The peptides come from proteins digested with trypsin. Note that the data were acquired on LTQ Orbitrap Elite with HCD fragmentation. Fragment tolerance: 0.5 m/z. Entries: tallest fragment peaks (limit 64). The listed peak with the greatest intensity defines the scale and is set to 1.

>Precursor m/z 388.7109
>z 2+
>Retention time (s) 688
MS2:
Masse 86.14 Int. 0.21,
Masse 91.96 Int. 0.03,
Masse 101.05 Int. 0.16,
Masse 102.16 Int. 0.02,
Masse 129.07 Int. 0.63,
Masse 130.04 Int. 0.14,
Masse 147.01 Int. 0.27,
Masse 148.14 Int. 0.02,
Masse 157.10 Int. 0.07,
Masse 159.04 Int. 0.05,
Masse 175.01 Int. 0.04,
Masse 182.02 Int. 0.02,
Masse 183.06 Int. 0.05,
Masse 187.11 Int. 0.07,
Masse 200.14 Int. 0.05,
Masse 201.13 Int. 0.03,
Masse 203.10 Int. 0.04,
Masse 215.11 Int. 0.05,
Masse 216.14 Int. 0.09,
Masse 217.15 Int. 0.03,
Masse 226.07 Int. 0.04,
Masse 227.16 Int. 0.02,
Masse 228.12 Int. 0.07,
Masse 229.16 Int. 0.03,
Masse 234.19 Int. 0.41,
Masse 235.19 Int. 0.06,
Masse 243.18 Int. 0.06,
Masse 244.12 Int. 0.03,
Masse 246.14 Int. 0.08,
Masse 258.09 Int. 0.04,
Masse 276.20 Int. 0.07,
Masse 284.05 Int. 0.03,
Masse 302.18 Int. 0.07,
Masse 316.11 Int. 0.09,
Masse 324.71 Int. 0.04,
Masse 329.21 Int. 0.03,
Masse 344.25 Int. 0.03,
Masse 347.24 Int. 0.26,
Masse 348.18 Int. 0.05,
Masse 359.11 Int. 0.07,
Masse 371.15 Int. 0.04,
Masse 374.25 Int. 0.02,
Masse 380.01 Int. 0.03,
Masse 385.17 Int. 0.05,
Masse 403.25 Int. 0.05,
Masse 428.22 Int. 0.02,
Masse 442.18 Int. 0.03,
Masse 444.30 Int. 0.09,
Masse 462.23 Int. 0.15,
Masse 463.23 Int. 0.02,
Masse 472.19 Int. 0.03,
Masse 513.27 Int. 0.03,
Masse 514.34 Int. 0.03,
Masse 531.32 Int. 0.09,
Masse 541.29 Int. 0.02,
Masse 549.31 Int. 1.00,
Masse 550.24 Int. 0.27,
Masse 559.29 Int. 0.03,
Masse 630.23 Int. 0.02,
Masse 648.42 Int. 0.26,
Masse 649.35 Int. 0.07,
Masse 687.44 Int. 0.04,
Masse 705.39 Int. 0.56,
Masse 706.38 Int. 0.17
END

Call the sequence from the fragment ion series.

The precursor, m/z 388.7109 with charge state 2+, has neutral mass 775.407 Da.

y series, read from the C-terminus, beginning at water plus a proton (19.018):
y1 147.01: +127.99 = K/Q
y2 234.19: +87.18 = S
y3 347.24: +113.05 = L/I
y4 462.23: +114.99 = D
y5 549.31: +87.08 = S
y6 648.42: +99.11 = V
y7 705.39: +56.97 = G
Remainder from the last y ion to MH+: 71.02 = A

We read the b series from the N-terminus, starting from a proton (1.007):
b ion 129.07: +128.06 = a gap that fits K/Q, or A + G (order open)
b ion 228.12: +99.05 = V

Match = AGVSDLSK, mass (calc.) = 775.408 Da. The ladders do not distinguish L from I or K from Q.

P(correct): 99%
Ion assignments: 86.14 immonium L/I | 101.05 a2 | 129.07 b2 | 147.01 y1 | 200.14 a3 | 216.14 y2-H2O | 228.12 b3 | 234.19 y2 | 329.21 y3-H2O | 347.24 y3 | 444.30 y4-H2O | 462.23 y4 | 463.23 y4 isotope | 531.32 y5-H2O | 549.31 y5 | 550.24 y5 isotope | 648.42 y6 | 649.35 y6 isotope | 687.44 y7-H2O | 705.39 y7 | 706.38 y7 isotope